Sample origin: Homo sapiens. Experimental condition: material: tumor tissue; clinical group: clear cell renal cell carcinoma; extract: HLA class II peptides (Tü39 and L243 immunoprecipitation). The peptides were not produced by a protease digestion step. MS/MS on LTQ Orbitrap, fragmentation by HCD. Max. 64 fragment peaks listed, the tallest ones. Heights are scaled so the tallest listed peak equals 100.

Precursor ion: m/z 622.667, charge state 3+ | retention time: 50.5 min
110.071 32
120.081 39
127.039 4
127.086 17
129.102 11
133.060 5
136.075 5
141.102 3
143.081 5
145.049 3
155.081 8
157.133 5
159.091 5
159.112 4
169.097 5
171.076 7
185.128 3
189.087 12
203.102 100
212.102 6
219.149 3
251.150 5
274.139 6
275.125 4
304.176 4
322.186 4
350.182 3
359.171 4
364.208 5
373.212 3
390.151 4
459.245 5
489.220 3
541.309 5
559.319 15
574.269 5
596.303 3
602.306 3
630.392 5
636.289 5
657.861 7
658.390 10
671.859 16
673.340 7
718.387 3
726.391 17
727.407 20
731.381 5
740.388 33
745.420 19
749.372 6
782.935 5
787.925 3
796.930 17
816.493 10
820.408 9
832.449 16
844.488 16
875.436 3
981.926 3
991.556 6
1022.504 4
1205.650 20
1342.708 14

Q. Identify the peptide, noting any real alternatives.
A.
  RTLTSVSVFVDHHLAPS - 0.99

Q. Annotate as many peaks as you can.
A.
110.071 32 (immonium H)
120.081 39 (immonium F)
127.039 4 (unknown)
127.086 17 (unknown)
129.102 11 (unknown)
133.060 5 (unknown)
136.075 5 (unknown)
141.102 3 (AP-28 internal)
143.081 5 (unknown)
145.049 3 (unknown)
155.081 8 (unknown)
157.133 5 (LA-28 internal)
159.091 5 (unknown)
159.112 4 (unknown)
169.097 5 (AP internal)
171.076 7 (TS-18 internal)
185.128 3 (LA internal)
189.087 12 (TS internal)
203.102 100 (y2)
212.102 6 (unknown)
219.149 3 (unknown)
251.150 5 (HL internal)
274.139 6 (y3)
275.125 4 (HH internal)
304.176 4 (unknown)
322.186 4 (HLA internal)
350.182 3 (unknown)
359.171 4 (unknown)
364.208 5 (b7-18(2+))
373.212 3 (b7(2+))
390.151 4 (DHH internal)
459.245 5 (HHLA internal)
489.220 3 (VDHH internal)
541.309 5 (b5-18)
559.319 15 (b5)
574.269 5 (unknown)
596.303 3 (unknown)
602.306 3 (unknown)
630.392 5 (a6)
636.289 5 (unknown)
657.861 7 (unknown)
658.390 10 (b6)
671.859 16 (b12(2+))
673.340 7 (unknown)
718.387 3 (unknown)
726.391 17 (unknown)
727.407 20 (b7-18)
731.381 5 (b13-18(2+))
740.388 33 (b13(2+))
745.420 19 (b7)
749.372 6 (unknown)
782.935 5 (unknown)
787.925 3 (b14-18(2+))
796.930 17 (b14(2+))
816.493 10 (a8)
820.408 9 (unknown)
832.449 16 (b15(2+))
844.488 16 (b8)
875.436 3 (y8)
981.926 3 (unknown)
991.556 6 (b9)
1022.504 4 (y9)
1205.650 20 (b11)
1342.708 14 (b12)

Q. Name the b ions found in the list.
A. b5, b6, b7, b8, b9, b11, b12, b13, b14 and b15.

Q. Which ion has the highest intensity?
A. Identity of m/z 203.102: y2 - the last 2 residues (PS), charge 1+.

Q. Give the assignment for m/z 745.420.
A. You are looking at b7 at m/z 745.420, which corresponds to the first 7 residues (RTLTSVS), charge 1+.

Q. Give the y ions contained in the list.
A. y2, y3, y8 and y9.